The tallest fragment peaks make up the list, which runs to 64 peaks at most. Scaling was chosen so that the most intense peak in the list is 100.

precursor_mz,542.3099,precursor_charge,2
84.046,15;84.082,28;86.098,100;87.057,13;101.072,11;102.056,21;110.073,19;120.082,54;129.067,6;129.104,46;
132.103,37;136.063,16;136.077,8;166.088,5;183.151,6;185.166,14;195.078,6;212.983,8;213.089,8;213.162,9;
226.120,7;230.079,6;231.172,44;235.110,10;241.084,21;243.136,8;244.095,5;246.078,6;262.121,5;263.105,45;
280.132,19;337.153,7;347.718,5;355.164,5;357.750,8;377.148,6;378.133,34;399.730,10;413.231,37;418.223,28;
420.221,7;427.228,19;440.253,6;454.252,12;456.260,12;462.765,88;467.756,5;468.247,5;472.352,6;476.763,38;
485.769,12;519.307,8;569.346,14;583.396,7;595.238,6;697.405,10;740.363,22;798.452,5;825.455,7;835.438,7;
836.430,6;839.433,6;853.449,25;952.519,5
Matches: {"[Gln->pyro-Glu]-QEENKKIVL": "very strong, 98%"}
Mods: cyclisation to pyroglutamate on the N-terminus | Elemental formula: C48H82N12O16 | Mass error: +7.4 ppm | Explained intensity: 46% | Bond coverage: 6 of 8 | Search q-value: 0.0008 | From protein: Threonylcarbamoyladenosine tRNA methylthiotransferase (CDKAL1, Q5VV42) | Location: 127-135 | Taxon: Homo sapiens | Order taken from the database: Q1-E2, N4-K5
Annotation:
mz,ion
84.046,a1
84.082,Imm-K-NH3
86.098,Imm-L/I
87.057,Imm-N
101.072,Imm-Q
102.056,Imm-E
132.103,y1
213.089,a2
213.162,y2-H2O
231.172,y2
241.084,b2
357.750,y6²⁺
418.223,b7-H2O²⁺
427.228,b7²⁺
467.756,b8-H2O²⁺
468.247,b8-NH3²⁺
472.352,y4
476.763,b8²⁺
595.238,b5-NH3
740.363,b6
825.455,a7
835.438,b7-H2O
836.430,b7-NH3
853.449,b7
952.519,b8

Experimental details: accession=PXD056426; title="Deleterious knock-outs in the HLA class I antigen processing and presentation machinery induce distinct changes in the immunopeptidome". The biological material was derived from Homo sapiens. The sample: strain: HAP1; material: cultured cells; extract: HLA class I immunopeptides (W6/32 immunoprecipitation). The peptides were analyzed without enzymatic digestion. The fragmentation method was HCD, and the measurements were made on Q Exactive HF.